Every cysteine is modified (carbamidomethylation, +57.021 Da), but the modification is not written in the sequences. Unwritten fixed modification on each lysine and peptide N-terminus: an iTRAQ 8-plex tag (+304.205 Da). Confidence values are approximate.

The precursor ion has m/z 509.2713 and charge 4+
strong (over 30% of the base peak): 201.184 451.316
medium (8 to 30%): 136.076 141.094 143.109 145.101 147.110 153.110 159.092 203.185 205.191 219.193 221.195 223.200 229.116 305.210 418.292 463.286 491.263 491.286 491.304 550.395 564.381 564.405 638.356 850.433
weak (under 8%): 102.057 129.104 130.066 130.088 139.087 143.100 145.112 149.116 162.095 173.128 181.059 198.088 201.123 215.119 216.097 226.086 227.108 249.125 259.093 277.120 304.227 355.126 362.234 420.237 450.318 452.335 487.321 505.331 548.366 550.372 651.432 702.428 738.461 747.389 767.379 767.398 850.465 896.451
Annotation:
451.316,y1
491.286,b1
305.210,intact tag
638.356,b2
159.092,imm(W)
767.398,b3
896.451,b4
738.461,y4
651.432,y3
Assignment: WFEENASQSTVK [99%]
Elemental formula: C77[13C]14H140N22[15N]2O28
Monoisotopic mass: 2033.0679 Da
Precursor mass error: -5.8 ppm
Cleavages seen: 7 of 11
Protein: DZF domain-containing protein (ILF2, A0ABI7WRK6)
Residues: 210-221
Taxon: Felis catus
Neutral mass: 2033.056 Da
Order not fixed by the main ion series: N5-Q8, T10-V11

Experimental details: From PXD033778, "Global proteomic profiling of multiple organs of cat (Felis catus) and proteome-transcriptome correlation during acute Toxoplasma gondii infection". Organism of origin: Felis catus. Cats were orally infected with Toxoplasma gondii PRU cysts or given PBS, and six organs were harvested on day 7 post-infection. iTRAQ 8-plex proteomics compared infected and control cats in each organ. Sample details: time: 7 days post-infection. Digest: trypsin. The instrument in this experiment was TripleTOF 5600.